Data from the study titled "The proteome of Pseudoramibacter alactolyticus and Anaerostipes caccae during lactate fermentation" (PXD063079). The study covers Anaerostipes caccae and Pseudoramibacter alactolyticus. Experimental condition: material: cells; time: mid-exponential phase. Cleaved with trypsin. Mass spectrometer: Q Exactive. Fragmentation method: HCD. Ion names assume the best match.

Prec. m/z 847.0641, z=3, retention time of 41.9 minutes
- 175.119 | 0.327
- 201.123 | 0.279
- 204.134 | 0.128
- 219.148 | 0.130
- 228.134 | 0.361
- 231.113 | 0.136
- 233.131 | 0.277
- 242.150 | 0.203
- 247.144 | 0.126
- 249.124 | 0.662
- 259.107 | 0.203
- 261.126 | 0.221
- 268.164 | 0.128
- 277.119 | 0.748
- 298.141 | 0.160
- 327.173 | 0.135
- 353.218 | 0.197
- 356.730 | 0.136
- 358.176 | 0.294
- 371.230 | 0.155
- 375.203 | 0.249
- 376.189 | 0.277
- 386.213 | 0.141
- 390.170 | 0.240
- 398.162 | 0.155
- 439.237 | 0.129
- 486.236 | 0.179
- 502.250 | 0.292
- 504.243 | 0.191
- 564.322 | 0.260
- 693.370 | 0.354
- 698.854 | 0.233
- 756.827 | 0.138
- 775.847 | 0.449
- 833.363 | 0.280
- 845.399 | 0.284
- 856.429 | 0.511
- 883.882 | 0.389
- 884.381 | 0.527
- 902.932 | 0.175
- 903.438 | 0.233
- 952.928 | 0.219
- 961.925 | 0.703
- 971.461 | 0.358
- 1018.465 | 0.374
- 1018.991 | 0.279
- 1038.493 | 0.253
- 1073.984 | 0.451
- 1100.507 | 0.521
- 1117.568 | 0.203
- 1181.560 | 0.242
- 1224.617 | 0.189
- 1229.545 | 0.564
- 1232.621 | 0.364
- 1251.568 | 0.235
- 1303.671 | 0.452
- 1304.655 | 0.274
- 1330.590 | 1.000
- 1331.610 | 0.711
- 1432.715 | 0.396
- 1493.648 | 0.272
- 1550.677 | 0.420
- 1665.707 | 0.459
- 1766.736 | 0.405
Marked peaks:
m/z 175.119: y1 +R
m/z 564.322: y4 +NFK
m/z 693.370: y5 +E
m/z 856.429: y6 +Y
m/z 971.461: y7 +D
m/z 486.236: y7^2
m/z 1100.507: y8 +E
m/z 1229.545: y9 +E
m/z 1330.590: y10 +T
m/z 1493.648: y11 +Y
m/z 1550.677: y12 +G
m/z 775.847: y12^2
m/z 1665.707: y13 +D
m/z 833.363: y13^2
m/z 1766.736: y14 +T
m/z 883.882: y14^2
m/z 961.925: y16^2 +GV
m/z 1018.465: y17^2 +L
m/z 277.119: b2 +EF
m/z 376.189: b3 +V
m/z 504.243: b4 +Q
m/z 952.928: y16-H2O^2
m/z 1073.984: y18-NH3^2
m/z 259.107: b2-H2O
m/z 358.176: b3-H2O
m/z 249.124: a2
m/z 201.123: int VT
m/z 219.148: int FV-CO
m/z 228.134: int VQ
m/z 242.150: int QL
m/z 247.144: int FV
m/z 371.230: int LGVT
m/z 375.203: int FVQ
m/z 884.381: y14^2 iso1
Ranking:
1. EFVQLGVTDGYTEEDYENFKR, secure
Monoisotopic mass: 2538.1551 Da
Share of listed intensity explained: 64%
Source protein: CRISPR-associated protein, CT1132 family (ANACAC_00044, B0M917)
Position in protein: 195-215
Organism: Anaerostipes caccae
Measured neutral mass: 2538.170 Da
Residues whose order the peaks leave open: E1-F2, G6-V7, N18-K20